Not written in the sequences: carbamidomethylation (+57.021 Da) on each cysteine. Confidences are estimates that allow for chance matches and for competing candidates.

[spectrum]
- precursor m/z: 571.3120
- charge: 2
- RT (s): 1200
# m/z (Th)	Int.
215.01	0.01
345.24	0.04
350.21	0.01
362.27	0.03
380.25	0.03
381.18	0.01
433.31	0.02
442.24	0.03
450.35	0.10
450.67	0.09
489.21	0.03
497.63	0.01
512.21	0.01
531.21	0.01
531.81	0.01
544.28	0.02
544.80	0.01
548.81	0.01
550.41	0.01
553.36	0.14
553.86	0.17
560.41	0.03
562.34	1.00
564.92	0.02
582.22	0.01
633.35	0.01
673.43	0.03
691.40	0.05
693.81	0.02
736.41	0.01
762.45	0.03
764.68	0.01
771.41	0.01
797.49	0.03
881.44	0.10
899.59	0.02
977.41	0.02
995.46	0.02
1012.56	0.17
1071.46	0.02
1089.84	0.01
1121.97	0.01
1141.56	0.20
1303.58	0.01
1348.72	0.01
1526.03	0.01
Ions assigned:
345.24,y3 +PTK
560.41,y5 +SK
691.40,y6 +M
762.45,y7 +A
450.35,y8^2 +H
1012.56,y9 +L
380.25,b3 +ELH
797.49,b7
673.43,y6-H2O
881.44,y8-H2O
362.27,b3-H2O
433.31,b4-H2O
562.34,precursor-H2O^2
Peptide call: ELHAMSKPTK, probability 99%
Molecular formula: C49H84N14O15S | Mass error: +11.7 ppm | Bond coverage: 6 of 9 | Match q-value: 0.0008 | From protein: Chaperonin GroEL (groL, A0A975BVW0) | Precursor neutral mass: 1140.609 Da | Order not fixed by the main ion series: S6-K7, P8-K10

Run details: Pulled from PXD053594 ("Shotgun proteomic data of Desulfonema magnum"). organism=Desulfonema magnum str. Montpellier. Sample details: material: cells; medium: benzoate; extract: whole-cell lysate, in-solution tryptic digest (shotgun). Protease: trypsin. Instrument: Bruker Daltonics amaZon series. Fragments were measured at unit resolution, so match them within 0.5 m/z.